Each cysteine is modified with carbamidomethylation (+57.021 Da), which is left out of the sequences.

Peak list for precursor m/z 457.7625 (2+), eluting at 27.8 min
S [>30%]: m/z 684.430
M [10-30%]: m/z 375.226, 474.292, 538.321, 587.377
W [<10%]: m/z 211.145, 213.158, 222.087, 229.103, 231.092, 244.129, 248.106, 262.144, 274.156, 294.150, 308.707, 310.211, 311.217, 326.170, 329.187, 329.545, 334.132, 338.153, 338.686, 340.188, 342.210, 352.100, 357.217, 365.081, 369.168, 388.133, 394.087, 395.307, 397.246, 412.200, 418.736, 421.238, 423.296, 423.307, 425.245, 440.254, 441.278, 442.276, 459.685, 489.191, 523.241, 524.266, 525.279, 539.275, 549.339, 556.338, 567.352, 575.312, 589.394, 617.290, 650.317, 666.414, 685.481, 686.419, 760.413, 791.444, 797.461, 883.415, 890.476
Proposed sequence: TEPLVLDK
Confidence in the match: firm, 99%
Runners-up: none in contention
Monoisotopic mass: 913.5120 Da
Intensity explained: 68%
Bonds covered: 5 of 7
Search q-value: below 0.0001
From protein: Aminopeptidase N (pepN, P37893)
Taxon: Caulobacter vibrioides
Order not shown by the fragments: T1-E2, D7-K8
Ion assignments: 262.144 = y2; 375.226 = y3; 474.292 = y4; 587.377 = y5; 684.430 = y6; 244.129 = y2-H2O; 357.217 = y3-H2O; 666.414 = y6-H2O; 211.145 = int(PL); 213.158 = int(LV); 310.211 = int(PLV); 340.188 = int(EPL); 423.296 = int(PLVL); 538.321 = int(PLVLD)

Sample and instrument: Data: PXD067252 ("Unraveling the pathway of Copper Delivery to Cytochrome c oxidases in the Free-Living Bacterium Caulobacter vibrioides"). The sample derives from Caulobacter vibrioides NA1000. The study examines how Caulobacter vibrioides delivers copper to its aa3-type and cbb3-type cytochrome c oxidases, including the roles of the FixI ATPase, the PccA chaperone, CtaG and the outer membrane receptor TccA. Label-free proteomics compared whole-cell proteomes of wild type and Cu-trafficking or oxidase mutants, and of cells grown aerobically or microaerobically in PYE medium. Sample details: strain: NA1000; material: whole cells. The sample was digested using trypsin. The instrument in this experiment was timsTOF Pro.